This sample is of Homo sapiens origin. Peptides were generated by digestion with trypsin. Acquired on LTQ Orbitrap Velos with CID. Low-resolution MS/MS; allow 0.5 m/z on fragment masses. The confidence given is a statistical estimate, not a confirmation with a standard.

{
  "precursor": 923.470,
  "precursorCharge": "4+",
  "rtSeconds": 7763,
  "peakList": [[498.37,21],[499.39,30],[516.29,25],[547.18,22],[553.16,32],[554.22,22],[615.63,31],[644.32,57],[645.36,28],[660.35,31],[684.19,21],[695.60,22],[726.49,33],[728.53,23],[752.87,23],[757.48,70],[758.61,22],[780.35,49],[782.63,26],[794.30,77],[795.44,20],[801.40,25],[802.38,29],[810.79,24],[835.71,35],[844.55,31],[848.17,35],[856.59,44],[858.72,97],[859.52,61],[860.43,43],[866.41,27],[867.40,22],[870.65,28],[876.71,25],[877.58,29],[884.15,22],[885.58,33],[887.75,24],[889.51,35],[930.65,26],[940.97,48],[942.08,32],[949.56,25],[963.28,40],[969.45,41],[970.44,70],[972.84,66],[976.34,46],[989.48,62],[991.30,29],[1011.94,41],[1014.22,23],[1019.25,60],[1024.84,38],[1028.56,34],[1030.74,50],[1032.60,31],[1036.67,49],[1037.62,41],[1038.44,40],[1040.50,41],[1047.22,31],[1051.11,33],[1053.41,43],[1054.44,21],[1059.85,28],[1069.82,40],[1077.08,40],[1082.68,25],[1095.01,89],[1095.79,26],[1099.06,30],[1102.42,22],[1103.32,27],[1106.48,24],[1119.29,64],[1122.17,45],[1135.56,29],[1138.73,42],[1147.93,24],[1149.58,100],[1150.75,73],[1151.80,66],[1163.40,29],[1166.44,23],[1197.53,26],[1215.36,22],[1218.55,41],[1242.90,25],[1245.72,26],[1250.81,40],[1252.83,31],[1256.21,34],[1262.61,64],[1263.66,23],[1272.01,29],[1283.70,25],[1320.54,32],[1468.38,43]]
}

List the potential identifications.
SSQDELNDFIIQLDEEVEGMQSTILVLQQQLK
Estimated confidence: 0.99

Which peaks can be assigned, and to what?
498.37: y4-H2O, 516.29: y4, 547.18: b5, 644.32: y5, 645.36: y5 iso1, 660.35: b6, 757.48: y6, 758.61: y6 iso1, 856.59: y7, 972.84: y17++, 1082.68: y9, 1149.58: b10, 1150.75: b10 iso1, 1215.36: y21++, 1262.61: b11, 1263.66: b11 iso1, 1272.01: y22++